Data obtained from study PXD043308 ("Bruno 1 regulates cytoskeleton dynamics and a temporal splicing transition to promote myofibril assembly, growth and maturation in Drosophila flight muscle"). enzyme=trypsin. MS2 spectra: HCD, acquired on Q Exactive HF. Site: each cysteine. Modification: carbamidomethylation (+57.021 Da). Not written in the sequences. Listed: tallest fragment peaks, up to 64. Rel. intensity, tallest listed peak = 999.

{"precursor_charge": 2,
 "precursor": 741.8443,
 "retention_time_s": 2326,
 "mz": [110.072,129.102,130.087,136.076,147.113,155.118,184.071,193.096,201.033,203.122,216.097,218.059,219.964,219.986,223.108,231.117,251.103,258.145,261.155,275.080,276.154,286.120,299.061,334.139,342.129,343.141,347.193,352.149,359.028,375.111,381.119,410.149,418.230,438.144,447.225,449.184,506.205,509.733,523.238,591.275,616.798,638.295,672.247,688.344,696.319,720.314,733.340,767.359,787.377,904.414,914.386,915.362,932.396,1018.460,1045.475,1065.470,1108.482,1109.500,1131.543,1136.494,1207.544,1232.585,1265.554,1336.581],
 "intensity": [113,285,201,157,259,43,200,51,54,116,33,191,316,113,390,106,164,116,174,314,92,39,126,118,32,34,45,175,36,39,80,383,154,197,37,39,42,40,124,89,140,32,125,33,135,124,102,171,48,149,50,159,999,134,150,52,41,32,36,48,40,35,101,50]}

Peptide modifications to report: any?
No, none to report.

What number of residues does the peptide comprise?
The peptide has 13 residues.

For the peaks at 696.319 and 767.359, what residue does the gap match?
They sit 71.040 apart, and that matches alanine (A) (residue mass 71.037).

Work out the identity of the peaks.
223.108  a2
129.102  y1-18
147.113  y1
130.087  y1-17
352.149  b3
767.359  y7
251.103  b2
136.076  imm(Y)
418.230  y4
904.414  y8
616.798  y11^2+
696.319  y6
1018.460  y9
334.139  b3-18
258.145  y2-18
110.072  imm(H)
733.340  precursor-17^2+
276.154  y2
1065.470  b9
1336.581  b12
1136.494  b10
787.377  b7
347.193  y3
509.733  y9^2+
1207.544  b11
447.225  b4-18
1131.543  y10
1232.585  y11

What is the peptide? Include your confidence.
SYTLNHAYDAAEK
Reliability: 99%
Other candidates: none close
Probable second peptide in the scan: GCGYIPDENTDNK, charge 2, m/z 741.81; its peaks: b2 218.059, y2 261.155, b3 275.080, b4 438.144, y5 591.275, y6 720.314, y8 932.396, y9 1045.475